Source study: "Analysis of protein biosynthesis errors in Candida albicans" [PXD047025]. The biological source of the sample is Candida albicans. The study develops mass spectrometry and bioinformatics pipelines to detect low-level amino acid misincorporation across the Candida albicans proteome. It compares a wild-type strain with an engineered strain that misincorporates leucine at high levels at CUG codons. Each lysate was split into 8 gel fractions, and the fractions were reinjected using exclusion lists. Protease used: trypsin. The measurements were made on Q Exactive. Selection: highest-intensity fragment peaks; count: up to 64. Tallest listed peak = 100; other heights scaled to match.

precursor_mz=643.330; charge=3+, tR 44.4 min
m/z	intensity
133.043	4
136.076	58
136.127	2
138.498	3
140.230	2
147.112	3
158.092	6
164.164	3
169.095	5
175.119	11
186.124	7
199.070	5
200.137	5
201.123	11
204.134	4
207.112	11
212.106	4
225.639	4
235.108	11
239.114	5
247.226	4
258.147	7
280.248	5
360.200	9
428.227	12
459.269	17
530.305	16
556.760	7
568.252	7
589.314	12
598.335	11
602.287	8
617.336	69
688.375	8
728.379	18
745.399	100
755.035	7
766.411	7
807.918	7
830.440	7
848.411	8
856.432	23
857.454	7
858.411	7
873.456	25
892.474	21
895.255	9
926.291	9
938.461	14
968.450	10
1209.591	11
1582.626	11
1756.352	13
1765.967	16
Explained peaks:
136.08 immonium Y
158.09 y_1-NH3
175.12 y_1
258.15 int(SAV)
360.20 y_3
428.23 y_8-H2O++
459.27 y_4
530.31 y_5
598.34 b_5
617.34 y_6
728.38 b_6-NH3
745.40 b_6
856.43 y_8-NH3
873.46 y_8
892.47 b_7
Candidates:
1. [Carbamidomethyl]-NAKLNFFYQQSAVNAR, possible, 40%
2. NAK[Carbamidomethyl]LNFFYQQSAVNAR, unlikely, 25%
Neutral mass: 1926.968 Da